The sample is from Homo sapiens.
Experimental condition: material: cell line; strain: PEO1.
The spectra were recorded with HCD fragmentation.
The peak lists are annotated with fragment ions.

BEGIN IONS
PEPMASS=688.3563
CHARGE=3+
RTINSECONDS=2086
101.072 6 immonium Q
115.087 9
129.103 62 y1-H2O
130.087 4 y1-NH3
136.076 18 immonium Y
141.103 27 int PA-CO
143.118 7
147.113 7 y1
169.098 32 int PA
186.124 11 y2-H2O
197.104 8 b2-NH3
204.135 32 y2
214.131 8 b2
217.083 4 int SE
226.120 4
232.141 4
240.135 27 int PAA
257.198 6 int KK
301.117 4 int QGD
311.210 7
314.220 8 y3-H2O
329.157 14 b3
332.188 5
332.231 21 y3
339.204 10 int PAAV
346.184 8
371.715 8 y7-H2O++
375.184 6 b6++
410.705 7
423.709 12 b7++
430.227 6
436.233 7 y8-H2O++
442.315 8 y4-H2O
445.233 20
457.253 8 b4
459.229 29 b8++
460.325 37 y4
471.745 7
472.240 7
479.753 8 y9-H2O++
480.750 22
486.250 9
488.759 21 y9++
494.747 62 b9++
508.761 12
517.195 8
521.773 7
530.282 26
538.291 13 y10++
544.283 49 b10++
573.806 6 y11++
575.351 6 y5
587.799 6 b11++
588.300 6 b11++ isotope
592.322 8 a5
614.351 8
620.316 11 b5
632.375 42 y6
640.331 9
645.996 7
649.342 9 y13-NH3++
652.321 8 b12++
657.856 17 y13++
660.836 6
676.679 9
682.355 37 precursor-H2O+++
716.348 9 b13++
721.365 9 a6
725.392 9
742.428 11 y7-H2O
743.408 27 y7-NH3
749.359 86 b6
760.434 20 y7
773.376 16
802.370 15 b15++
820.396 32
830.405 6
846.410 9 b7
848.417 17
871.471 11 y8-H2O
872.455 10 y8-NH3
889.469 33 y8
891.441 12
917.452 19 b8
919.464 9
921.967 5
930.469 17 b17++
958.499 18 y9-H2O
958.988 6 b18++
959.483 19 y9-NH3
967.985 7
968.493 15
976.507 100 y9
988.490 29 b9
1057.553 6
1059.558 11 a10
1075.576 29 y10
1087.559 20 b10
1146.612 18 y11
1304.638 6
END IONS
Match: GRDKYEPAAVSEQGDKKGK - firm, 99%
Mods: none
Calculated monoisotopic mass: 2062.0443 Da
Mass error: +1.3 ppm
Explained intensity: 78%